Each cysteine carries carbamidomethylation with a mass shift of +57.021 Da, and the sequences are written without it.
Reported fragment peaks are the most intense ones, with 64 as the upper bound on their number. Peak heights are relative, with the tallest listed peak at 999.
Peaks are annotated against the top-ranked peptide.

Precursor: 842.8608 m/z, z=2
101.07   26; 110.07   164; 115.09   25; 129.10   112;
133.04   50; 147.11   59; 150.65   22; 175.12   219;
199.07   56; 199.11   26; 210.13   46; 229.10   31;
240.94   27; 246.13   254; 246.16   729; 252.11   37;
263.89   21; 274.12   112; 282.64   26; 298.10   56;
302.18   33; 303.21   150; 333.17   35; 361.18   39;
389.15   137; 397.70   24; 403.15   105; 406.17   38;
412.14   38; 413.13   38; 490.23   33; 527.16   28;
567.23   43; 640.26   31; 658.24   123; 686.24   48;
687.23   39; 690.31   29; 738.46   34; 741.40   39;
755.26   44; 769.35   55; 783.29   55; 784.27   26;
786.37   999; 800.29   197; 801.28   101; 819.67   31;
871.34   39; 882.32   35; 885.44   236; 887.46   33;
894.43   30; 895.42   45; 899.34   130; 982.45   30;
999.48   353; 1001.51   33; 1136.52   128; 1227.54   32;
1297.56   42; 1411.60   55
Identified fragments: y(1)+ +R 175.12 | y(2)+ +A 246.16 | y(3)+ +D 361.18 | y(4)+ +E 490.23 | y(7)+ +PAQ 786.37 | y(8)+ +V 885.44 | y(9)+ +N 999.48 | y(12)+ +DCH 1411.60 | b(2)+ +CL 274.12 | b(3)+ +D 389.15 | b(5)+ +CH 686.24 | b(6)+ +N 800.29 | b(7)+ +V 899.34 | y(7)-NH3+ 769.35 | y(9)-NH3+ 982.45 | b(7)-NH3+ 882.32 | a(1)+ 133.04 | a(2)+ 246.13 | a(5)+ 658.24 | internal HN 252.11 | internal CH 298.10 | internal CHN 412.14 | internal DCHN 527.16 | Q immonium 101.07 | H immonium 110.07
Candidate: CLDCHNVPAQEDAR
Confidence in the match: 99%
Mods: only the fixed ones; Calculated monoisotopic mass: 1683.7093 Da; Mass error: -1.4 ppm; Intensity explained: 71%; Source protein: CRC domain-containing protein (PTTT1_LOCUS2519, A0A8J9TD19); Taxon: Phaeodactylum tricornutum; Neutral mass: 1683.707 Da; Order taken from the database: C1-L2, C4-H5, P8-Q10

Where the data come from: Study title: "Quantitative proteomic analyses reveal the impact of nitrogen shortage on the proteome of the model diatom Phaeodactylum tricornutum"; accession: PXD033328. The sample under study is from Phaeodactylum tricornutum. Sample conditions: strain: Pt1 CCMP2561; material: cells; time: 7 days. Digested with trypsin. Run on Q Exactive HF, fragmented with HCD.